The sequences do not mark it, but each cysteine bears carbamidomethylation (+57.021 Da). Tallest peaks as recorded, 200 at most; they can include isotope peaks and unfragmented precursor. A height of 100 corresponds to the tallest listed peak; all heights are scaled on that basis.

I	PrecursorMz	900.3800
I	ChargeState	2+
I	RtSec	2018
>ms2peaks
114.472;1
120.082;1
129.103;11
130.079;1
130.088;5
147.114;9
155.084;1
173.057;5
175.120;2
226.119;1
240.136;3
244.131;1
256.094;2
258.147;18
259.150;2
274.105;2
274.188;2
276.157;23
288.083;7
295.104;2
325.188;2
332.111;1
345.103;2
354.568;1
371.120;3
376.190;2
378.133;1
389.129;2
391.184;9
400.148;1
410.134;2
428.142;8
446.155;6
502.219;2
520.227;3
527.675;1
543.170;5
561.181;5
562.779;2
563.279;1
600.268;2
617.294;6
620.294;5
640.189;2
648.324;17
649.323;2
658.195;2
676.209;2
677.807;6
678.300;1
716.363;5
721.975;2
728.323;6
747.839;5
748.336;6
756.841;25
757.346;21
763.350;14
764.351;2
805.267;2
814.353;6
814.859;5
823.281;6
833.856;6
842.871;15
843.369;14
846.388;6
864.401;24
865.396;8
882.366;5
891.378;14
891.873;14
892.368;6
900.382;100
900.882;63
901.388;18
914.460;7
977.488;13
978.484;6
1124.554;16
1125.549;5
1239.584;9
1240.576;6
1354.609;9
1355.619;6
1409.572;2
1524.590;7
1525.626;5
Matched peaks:
147.11: y(1)
276.16: y(2)
391.18: y(3)
520.23: y(4)
648.32: y(5)
763.35: y(6)
864.40: y(7)
977.49: y(8)
1124.55: y(9)
562.78: y(9)^2
1239.58: y(10)
620.29: y(10)^2
1354.61: y(11)
677.81: y(11)^2
728.32: y(12)^2
756.84: y(13)^2
814.35: y(14)^2
842.87: y(15)^2
173.06: b(2)
288.08: b(3)
345.10: b(4)
446.16: b(5)
561.18: b(6)
676.21: b(7)
823.28: b(8)
1409.57: b(13)
1524.59: b(14)
129.10: y(1)-H2O
130.09: y(1)-NH3
258.15: y(2)-H2O
502.22: y(4)-H2O
846.39: y(7)-H2O
747.84: y(13)-H2O^2
748.34: y(13)-NH3^2
833.86: y(15)-H2O^2
428.14: b(5)-H2O
543.17: b(6)-H2O
658.20: b(7)-H2O
805.27: b(8)-H2O
891.38: parent-H2O^2
900.38: parent^2
244.13: internal DK
256.09: internal DGT-H2O
274.11: internal DGT
332.11: internal TDD
376.19: internal DFL
378.13: internal DDF
389.13: internal DGTD
120.08: imm F
259.15: y(2)-H2O M+1
563.28: y(9)^2 M+1
649.32: y(5) M+1
757.35: y(13)^2 M+1
764.35: y(6) M+1
814.86: y(14)^2 M+1
843.37: y(15)^2 M+1
891.87: parent-H2O^2 M+1
892.37: parent-H2O^2 M+2
900.88: parent^2 M+1
901.39: parent^2 M+2
978.48: y(8) M+1
1125.55: y(9) M+1
1355.62: y(11) M+1
Candidate sequences:
1. DGDGTDDFLTDKEDEK (confidence 0.99)
Chemical formula: C73H110N18O35; Intensity explained: 90%; Bond coverage: 15 of 15; Order not shown by the fragments: none

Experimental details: The sample is from Homo sapiens. Fragmentation method: HCD.